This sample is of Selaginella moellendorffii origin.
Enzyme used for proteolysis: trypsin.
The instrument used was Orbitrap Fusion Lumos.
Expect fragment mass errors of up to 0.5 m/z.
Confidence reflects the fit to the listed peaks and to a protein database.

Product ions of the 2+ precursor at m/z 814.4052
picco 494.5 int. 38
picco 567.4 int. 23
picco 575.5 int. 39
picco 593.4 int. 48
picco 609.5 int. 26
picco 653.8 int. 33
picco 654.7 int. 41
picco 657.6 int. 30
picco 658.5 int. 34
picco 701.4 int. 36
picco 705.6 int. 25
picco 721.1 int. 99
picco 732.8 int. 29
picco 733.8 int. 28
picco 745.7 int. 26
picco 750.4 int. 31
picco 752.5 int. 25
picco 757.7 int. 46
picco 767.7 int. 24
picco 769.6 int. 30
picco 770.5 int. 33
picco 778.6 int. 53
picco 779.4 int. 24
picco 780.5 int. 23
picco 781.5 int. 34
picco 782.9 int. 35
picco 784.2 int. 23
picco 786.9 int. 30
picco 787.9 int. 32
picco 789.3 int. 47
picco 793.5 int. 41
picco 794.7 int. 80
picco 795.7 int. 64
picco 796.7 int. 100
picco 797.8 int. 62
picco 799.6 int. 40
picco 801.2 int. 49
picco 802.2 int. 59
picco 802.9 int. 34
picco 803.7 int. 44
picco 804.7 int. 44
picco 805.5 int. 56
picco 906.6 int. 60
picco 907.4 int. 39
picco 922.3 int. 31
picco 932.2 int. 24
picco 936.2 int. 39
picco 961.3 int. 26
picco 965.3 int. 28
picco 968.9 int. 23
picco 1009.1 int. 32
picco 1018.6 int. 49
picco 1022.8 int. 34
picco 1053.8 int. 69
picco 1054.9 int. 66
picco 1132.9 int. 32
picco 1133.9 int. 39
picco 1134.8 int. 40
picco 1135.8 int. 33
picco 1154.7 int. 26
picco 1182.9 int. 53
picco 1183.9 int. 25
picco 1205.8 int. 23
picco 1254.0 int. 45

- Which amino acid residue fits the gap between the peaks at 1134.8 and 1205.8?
  Between the peaks lies a gap of 71.0, matching alanine (A), for which the residue mass is 71.0.

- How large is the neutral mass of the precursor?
  The neutral mass is 1626.796 Da, from (m/z − 1.00728) × 2.

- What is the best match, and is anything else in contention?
  1. LNM(ox)AEFEALVAEFK (near certain, 99%)

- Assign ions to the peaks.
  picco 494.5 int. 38 [y4+]
picco 567.4 int. 23 [unknown]
picco 575.5 int. 39 [b5+]
picco 593.4 int. 48 [y5+]
picco 609.5 int. 26 [unknown]
picco 653.8 int. 33 [unknown]
picco 654.7 int. 41 [unknown]
picco 657.6 int. 30 [unknown]
picco 658.5 int. 34 [unknown]
picco 701.4 int. 36 [unknown]
picco 705.6 int. 25 [b6-NH3+]
picco 721.1 int. 99 [unknown]
picco 732.8 int. 29 [unknown]
picco 733.8 int. 28 [unknown]
picco 745.7 int. 26 [unknown]
picco 750.4 int. 31 [unknown]
picco 752.5 int. 25 [unknown]
picco 757.7 int. 46 [unknown]
picco 767.7 int. 24 [unknown]
picco 769.6 int. 30 [unknown]
picco 770.5 int. 33 [unknown]
picco 778.6 int. 53 [unknown]
picco 779.4 int. 24 [unknown]
picco 780.5 int. 23 [unknown]
picco 781.5 int. 34 [unknown]
picco 782.9 int. 35 [unknown]
picco 784.2 int. 23 [unknown]
picco 786.9 int. 30 [unknown]
picco 787.9 int. 32 [unknown]
picco 789.3 int. 47 [unknown]
picco 793.5 int. 41 [unknown]
picco 794.7 int. 80 [unknown]
picco 795.7 int. 64 [unknown]
picco 796.7 int. 100 [unknown]
picco 797.8 int. 62 [unknown]
picco 799.6 int. 40 [unknown]
picco 801.2 int. 49 [unknown]
picco 802.2 int. 59 [unknown]
picco 802.9 int. 34 [unknown]
picco 803.7 int. 44 [unknown]
picco 804.7 int. 44 [unknown]
picco 805.5 int. 56 [parent-H2O++]
picco 906.6 int. 60 [y8+]
picco 907.4 int. 39 [y8+ isotope]
picco 922.3 int. 31 [unknown]
picco 932.2 int. 24 [unknown]
picco 936.2 int. 39 [unknown]
picco 961.3 int. 26 [unknown]
picco 965.3 int. 28 [unknown]
picco 968.9 int. 23 [unknown]
picco 1009.1 int. 32 [unknown]
picco 1018.6 int. 49 [unknown]
picco 1022.8 int. 34 [unknown]
picco 1053.8 int. 69 [y9+]
picco 1054.9 int. 66 [unknown]
picco 1132.9 int. 32 [unknown]
picco 1133.9 int. 39 [unknown]
picco 1134.8 int. 40 [b10+]
picco 1135.8 int. 33 [b10+ isotope]
picco 1154.7 int. 26 [unknown]
picco 1182.9 int. 53 [y10+]
picco 1183.9 int. 25 [y10+ isotope]
picco 1205.8 int. 23 [b11+]
picco 1254.0 int. 45 [y11+]

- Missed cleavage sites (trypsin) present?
  No missed cleavages.

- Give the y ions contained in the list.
  y4, y5, y8, y9, y10 and y11.

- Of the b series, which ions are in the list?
  b5, b10 and b11.

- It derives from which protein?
  magnesium-protoporphyrin IX monomethyl ester (oxidative) cyclase (SELMODRAFT_89989, D8RAZ0), residues 46 to 59.